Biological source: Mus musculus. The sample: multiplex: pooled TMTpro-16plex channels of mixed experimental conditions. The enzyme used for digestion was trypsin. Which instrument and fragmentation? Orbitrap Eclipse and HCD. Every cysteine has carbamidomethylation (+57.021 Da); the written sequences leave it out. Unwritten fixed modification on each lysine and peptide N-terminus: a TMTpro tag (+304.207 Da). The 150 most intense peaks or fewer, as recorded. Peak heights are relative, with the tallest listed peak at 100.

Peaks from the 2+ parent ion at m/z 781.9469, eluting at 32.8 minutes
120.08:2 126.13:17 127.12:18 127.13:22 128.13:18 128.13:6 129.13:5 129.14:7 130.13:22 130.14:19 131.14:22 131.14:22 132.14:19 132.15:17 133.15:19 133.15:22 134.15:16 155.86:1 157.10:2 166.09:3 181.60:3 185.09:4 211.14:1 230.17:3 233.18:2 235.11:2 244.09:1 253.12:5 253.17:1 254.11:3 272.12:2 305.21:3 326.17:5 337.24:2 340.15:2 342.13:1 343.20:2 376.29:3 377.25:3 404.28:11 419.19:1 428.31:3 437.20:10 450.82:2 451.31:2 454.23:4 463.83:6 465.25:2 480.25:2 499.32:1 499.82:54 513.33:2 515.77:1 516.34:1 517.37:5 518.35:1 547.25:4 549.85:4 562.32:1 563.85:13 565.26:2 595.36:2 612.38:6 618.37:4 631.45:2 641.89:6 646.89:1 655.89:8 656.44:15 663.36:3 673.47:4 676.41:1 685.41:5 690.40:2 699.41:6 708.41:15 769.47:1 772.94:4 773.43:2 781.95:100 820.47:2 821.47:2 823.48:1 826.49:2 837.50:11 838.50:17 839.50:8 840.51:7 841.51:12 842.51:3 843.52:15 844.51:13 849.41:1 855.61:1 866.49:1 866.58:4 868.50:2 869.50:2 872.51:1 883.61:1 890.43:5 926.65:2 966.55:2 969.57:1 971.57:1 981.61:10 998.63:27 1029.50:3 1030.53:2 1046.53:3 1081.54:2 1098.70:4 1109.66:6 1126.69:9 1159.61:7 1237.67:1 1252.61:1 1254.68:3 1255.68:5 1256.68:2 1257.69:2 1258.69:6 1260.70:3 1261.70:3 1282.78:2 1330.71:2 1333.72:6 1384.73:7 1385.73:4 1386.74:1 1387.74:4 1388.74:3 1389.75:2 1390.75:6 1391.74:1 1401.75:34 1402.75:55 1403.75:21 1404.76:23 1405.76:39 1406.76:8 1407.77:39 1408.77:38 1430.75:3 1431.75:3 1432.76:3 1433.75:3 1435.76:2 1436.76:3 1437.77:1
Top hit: VIRPLDQPSSF (99%)
Mods: only the fixed ones
Calculated mass: 1561.8789 Da
Bond coverage: 9 of 10
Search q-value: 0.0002
Taxon: Mus musculus
Measured neutral mass: 1561.879 Da
Specificity: one end was not made by the enzyme
Fragment assignments:
mz,ion
166.09,y1
253.12,y2
340.15,y3
437.20,y4
565.26,y5
890.43,y8
1046.53,y9
1159.61,y10
404.28,b1
517.37,b2
673.47,b3
883.61,b5
998.63,b6
499.82,b6^2
1126.69,b7
563.85,b7^2
612.38,b8^2
655.89,b9^2
699.41,b10^2
235.11,y2-H2O
419.19,y4-H2O
547.25,y5-H2O
1029.50,y9-NH3
656.44,b3-NH3
866.58,b5-NH3
981.61,b6-NH3
1109.66,b7-NH3
646.89,b9-H2O^2
690.40,b10-H2O^2
376.29,a1
855.61,a5
1098.70,a7
772.94,precursor-H2O^2
773.43,precursor-NH3^2
781.95,precursor^2
254.11,int(PSS-H2O)
272.12,int(PSS)
326.17,int(PLD)
454.23,int(PLDQ)
120.08,imm. F
305.21,cleaved tag
126.13,tag reporter
127.12,tag reporter
127.13,tag reporter
128.13,tag reporter
128.13,tag reporter
129.13,tag reporter
129.14,tag reporter
130.13,tag reporter
130.14,tag reporter
131.14,tag reporter
131.14,tag reporter
132.14,tag reporter
132.15,tag reporter
133.15,tag reporter
133.15,tag reporter
134.15,tag reporter